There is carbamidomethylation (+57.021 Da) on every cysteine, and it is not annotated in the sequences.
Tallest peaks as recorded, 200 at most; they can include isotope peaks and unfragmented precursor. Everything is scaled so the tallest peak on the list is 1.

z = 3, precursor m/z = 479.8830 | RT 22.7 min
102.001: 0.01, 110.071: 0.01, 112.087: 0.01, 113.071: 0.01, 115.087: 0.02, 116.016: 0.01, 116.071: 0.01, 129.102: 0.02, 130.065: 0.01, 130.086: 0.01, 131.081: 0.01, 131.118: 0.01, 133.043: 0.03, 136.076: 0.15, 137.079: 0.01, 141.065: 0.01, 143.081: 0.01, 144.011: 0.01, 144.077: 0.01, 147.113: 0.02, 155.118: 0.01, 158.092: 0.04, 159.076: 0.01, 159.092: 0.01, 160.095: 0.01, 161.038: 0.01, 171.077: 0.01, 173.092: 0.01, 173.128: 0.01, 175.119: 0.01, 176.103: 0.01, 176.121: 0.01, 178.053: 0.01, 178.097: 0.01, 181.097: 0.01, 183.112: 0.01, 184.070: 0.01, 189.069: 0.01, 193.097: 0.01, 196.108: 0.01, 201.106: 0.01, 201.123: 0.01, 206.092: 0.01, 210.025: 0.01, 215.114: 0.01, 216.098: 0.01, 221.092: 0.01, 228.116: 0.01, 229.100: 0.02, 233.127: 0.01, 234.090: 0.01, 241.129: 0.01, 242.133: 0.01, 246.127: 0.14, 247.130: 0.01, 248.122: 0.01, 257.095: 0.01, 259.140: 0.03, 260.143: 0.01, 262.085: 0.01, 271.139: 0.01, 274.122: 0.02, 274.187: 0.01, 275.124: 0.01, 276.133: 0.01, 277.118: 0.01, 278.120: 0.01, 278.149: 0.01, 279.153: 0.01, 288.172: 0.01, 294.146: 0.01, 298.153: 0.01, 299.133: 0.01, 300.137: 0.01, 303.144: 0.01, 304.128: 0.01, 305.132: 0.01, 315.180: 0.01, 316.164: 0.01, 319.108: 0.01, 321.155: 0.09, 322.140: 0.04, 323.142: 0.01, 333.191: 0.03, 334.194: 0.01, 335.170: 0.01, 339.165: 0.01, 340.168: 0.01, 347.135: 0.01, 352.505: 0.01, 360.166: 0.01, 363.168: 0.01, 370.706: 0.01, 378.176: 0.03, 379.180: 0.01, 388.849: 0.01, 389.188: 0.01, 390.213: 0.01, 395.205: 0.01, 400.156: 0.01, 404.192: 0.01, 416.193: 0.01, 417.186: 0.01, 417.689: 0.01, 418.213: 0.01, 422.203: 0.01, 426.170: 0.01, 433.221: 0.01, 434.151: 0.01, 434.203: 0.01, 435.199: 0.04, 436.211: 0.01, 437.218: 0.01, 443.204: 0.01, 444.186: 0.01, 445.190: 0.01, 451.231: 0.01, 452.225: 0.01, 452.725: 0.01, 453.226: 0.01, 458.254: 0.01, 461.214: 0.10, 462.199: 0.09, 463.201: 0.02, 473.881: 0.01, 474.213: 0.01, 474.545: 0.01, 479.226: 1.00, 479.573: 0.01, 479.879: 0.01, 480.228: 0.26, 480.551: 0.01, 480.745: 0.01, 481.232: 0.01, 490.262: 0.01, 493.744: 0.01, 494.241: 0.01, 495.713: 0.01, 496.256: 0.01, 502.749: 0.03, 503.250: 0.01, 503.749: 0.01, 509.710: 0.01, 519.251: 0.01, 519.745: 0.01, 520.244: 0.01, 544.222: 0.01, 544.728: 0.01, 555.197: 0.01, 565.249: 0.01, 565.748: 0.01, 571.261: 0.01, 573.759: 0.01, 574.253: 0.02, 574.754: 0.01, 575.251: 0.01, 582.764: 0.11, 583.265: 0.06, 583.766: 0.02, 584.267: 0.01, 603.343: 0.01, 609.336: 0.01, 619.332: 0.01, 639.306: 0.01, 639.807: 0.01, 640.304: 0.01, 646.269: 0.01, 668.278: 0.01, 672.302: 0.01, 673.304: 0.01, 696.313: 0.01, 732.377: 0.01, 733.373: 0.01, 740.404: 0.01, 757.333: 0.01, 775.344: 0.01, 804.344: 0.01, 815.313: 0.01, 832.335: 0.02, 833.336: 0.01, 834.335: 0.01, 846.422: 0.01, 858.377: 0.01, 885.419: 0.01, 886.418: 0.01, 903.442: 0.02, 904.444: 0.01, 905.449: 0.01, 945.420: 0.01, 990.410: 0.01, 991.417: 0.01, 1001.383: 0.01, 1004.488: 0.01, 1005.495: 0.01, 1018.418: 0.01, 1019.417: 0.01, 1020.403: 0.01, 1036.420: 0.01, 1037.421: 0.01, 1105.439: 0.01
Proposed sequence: CICTGNGRGEWK
P(correct): 0.99
PTMs: only the fixed ones | Formula: C58H92N20O19S2 | Theoretical neutral mass: 1436.6289 Da | Error: -1.2 ppm | Explained intensity: 22% | Bonds covered: 9 of 11 | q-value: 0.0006 | Cleavage: one end was not made by the enzyme | Order taken from the database: G7-R8, G9-E10
Fragment matches:
y1: 147.113
y2: 333.191
y4: 519.251
y6: 732.377
y7: 846.422
y8: 903.442
y8²⁺: 452.225
y9: 1004.488
y9²⁺: 502.749
y10²⁺: 582.764
y11²⁺: 639.306
b2: 274.122
b3: 434.151
b11²⁺: 646.269
y1-H2O: 129.102
y1-NH3: 130.086
y2-H2O: 315.180
y2-NH3: 316.164
y8-NH3: 886.418
y9-H2O²⁺: 493.744
y10-H2O²⁺: 573.759
y10-NH3²⁺: 574.253
b10-H2O²⁺: 544.222
a1: 133.043
a2: 246.127
precursor-H2O³⁺: 473.881
int. CTG: 319.108
Imm-R-NH3: 112.087
Imm-W: 159.092
Imm-W+i: 160.095
a2+i: 247.130
b2+i: 275.124
y2+i: 334.194
y8²⁺+i: 452.725
y8²⁺+2i: 453.226
precursor-H2O³⁺+i: 474.213
precursor-H2O³⁺+2i: 474.545
y9²⁺+i: 503.250
y9²⁺+2i: 503.749
b10-H2O²⁺+i: 544.728
y10-NH3²⁺+i: 574.754
y10-NH3²⁺+2i: 575.251
y10²⁺+i: 583.265
y10²⁺+2i: 583.766
y10²⁺+3i: 584.267
y11²⁺+i: 639.807
y11²⁺+2i: 640.304
y8+i: 904.444
y8+2i: 905.449
y9+i: 1005.495

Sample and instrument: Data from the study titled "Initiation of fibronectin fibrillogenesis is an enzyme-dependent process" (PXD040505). The sample was prepared from Homo sapiens. The proteins had been digested by trypsin. Ions fragmented via HCD.